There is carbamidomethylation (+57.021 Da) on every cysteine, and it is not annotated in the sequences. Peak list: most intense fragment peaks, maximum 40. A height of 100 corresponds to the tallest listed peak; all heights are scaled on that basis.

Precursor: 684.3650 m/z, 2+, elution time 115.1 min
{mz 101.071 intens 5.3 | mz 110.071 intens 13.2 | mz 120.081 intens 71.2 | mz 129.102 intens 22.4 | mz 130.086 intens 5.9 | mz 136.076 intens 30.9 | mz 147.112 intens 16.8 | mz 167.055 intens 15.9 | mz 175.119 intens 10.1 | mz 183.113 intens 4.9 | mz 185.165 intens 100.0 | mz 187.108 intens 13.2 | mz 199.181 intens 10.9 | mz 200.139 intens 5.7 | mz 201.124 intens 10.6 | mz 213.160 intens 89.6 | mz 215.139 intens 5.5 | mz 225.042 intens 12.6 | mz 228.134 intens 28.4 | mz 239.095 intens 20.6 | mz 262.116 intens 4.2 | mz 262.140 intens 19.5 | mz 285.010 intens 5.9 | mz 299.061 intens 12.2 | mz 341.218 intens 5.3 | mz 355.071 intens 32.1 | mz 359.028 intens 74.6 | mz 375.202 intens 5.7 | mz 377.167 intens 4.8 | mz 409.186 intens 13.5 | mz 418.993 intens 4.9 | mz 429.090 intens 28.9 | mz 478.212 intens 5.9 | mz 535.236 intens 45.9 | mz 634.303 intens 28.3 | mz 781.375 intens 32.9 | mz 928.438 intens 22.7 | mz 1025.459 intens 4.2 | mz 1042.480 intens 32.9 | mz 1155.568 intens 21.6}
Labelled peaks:
120.081	F immonium
129.102	y1-H2O
130.086	y1-NH3
147.112	y1
185.165	a2
200.139	internal-IN-CO
213.160	b2
228.134	internal-IN
262.116	internal-NF
262.140	y2
341.218	internal-LIN
375.202	internal-INF
377.167	y3
409.186	internal-NFF
478.212	y4
535.236	y5
634.303	y6
781.375	y7
928.438	y8
1025.459	y9-NH3
1042.480	y9
1155.568	y10
Peptide matches:
1. VLINFFVGTDDK	99%
Elemental formula: C64H98N14O19
Precursor error: +1.6 ppm
Matched intensity: 65%
Backbone bonds with an ion: 10 of 11
Protein: Neprilysin (Mme, Q61391)
Protein positions: 199-210
Protein's organism: Mus musculus
Stretches of unproven order: V1-L2

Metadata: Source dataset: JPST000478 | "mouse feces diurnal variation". The sample material stems from Mus musculus. The sample: material: feces. The sample was digested using trypsin. Spectrometer: Q Exactive.